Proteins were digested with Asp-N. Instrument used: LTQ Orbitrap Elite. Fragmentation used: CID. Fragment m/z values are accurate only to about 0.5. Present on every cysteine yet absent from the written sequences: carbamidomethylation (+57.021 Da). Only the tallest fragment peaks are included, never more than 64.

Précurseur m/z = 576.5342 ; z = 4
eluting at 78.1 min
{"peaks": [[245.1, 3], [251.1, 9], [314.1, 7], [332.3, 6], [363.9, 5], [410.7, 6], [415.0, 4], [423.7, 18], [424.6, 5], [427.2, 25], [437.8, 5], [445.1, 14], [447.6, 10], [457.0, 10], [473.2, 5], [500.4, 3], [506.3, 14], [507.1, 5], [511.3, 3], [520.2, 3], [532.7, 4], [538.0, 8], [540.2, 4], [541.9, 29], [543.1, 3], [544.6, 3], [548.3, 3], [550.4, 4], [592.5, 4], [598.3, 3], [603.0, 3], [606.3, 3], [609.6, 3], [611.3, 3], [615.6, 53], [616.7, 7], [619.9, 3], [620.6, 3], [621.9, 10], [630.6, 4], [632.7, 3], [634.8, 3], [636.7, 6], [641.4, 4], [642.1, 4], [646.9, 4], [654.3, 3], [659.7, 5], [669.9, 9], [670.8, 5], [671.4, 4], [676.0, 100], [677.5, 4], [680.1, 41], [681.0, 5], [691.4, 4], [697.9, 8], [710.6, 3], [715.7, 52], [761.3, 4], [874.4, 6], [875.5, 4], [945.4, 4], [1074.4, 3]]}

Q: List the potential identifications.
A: DYYRYLAEFAVGEKRQHSA
Match confidence: firm, 99%
Runners-up: none found

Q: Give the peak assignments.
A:
676.0: y17^3+
615.6: y11^2+
715.7: y13^2+
680.1: y12^2+
541.9: y10^2+
506.3: y9^2+
447.6: y12-H2O^3+ or y8-H2O^2+
457.0: y8^2+
251.1: a2
669.9: y17-H2O^3+
314.1: y3
874.4: b6
646.9: b10^2+
945.4: b7
875.5: b6 isotope
761.3: b5
1074.4: b8
611.3: b9^2+

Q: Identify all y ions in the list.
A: y3, y8, y9, y10, y11, y12, y13 and y17.

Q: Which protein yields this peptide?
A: Checkpoint signal transducer rad24 (rad24, P42656), residues 129 to 147.

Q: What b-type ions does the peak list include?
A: b5, b6, b7, b8, b9 and b10.

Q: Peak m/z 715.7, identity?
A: What appears at m/z 715.7 is y13^2+, namely the last 13 residues (AEFAVGEKRQHSA), charge 2+.